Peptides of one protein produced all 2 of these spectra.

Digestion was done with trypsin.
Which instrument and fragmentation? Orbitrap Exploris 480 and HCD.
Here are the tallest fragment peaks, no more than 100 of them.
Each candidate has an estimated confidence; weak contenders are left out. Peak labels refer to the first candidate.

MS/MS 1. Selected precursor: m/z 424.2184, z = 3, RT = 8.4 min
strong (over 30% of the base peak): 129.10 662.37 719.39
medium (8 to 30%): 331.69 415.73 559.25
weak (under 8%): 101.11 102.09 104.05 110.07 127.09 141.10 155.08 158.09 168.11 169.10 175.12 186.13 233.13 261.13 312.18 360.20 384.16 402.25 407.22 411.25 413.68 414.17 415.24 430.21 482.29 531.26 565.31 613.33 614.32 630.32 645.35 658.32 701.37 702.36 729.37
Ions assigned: imm(M) 104.05; imm(H) 110.07; b3^2 158.09; y1 175.12; y2 312.18; y3 411.25; b4 430.21; y4 482.29; b5 559.25; y5 613.33; a6 630.32; b6 658.32
Best candidate: RGTDEVMAVHR
ID confidence: 0.99

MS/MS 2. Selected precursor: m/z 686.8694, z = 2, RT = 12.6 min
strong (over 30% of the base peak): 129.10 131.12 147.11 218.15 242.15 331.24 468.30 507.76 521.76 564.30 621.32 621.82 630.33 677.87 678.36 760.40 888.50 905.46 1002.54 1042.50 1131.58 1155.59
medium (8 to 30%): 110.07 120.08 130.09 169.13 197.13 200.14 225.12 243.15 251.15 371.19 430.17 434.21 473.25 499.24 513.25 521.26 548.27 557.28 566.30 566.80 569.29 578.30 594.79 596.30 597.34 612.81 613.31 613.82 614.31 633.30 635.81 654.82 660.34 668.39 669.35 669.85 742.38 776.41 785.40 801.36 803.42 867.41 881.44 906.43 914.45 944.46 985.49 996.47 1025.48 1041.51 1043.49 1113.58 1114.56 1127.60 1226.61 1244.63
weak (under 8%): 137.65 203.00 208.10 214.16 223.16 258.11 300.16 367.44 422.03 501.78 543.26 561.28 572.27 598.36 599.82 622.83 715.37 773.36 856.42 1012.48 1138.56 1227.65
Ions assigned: imm(H) 110.07; y1-18 129.10; y1-17 130.09; y1 147.11; y2-18 200.14; a2 214.16; y2 218.15; internal-HI-28 223.16; b2-17 225.12; b2 242.15; internal-NK 243.15; internal-HI 251.15; internal-QE 258.11; y3 331.24; b3 371.19; internal-YEH 430.17; y4 468.30; y8^2 501.78; b8^2 521.76; internal-YEHI 543.26; y9^2 566.30; y9^2 iso1 566.80; b9-18^2 569.29; b9^2 578.30; y5 597.34; b10^2 613.82; y10-18^2 621.32; y10-17^2 621.82; y10^2 630.33; prec-18^2 677.87; prec-17^2 678.36; y6 760.40; b6 776.41; y7 888.50; y8 1002.54; b8-17 1025.48; b8 1042.50; y9-18 1113.58; y9-17 1114.56; a9 1127.60; y9 1131.58; b9-17 1138.56; b9 1155.59
Best candidate: LQENKYEHIAK
ID confidence: 0.99

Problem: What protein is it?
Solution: Phosphoenolpyruvate synthase (C3Y92_12885, A0A4P6HLI7, Solidesulfovibrio carbinolicus).

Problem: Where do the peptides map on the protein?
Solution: RGTDEVMAVHR (706-716), LQENKYEHIAK (1097-1107).

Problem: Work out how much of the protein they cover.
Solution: 22 of the 1195 residues, or 2%.